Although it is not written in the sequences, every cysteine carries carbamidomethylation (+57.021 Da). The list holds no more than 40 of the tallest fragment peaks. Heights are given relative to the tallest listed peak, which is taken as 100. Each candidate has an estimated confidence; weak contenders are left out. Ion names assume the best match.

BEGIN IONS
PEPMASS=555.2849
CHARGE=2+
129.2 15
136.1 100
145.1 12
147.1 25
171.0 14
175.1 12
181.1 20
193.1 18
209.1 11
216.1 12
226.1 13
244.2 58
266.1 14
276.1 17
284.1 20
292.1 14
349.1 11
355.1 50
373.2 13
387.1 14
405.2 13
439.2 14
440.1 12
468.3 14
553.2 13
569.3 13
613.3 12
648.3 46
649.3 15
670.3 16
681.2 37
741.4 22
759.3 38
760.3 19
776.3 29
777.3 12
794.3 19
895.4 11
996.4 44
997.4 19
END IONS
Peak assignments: 129.2 -> y1-H2O | 136.1 -> Imm-Y | 147.1 -> y1 | 171.0 -> b2 | 226.1 -> y2-H2O | 244.2 -> y2 | 355.1 -> y3-H2O | 373.2 -> y3 | 648.3 -> y5 | 649.3 -> y5 13C | 759.3 -> y6-NH3 | 760.3 -> y6-NH3 13C | 776.3 -> y6 | 777.3 -> y6 13C | 996.4 -> y8 | 997.4 -> y8 13C
Hits: {"LGYQFQEPK": "firm"}
Molecular formula: C52H76N12O15; Calculated monoisotopic mass: 1108.5553 Da; Backbone bonds with an ion: 7 of 8; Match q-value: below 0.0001; Protein's organism: Trichodesmium erythraeum; Observed mass: 1108.555 Da; Order not shown by the fragments: F5-Q6

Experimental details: Species: Trichodesmium erythraeum IMS101. Sample details: strain: IMS101. Proteolysis: trypsin. MS/MS acquired on Orbitrap Fusion. MS2 resolution: low (0.5 m/z tolerance).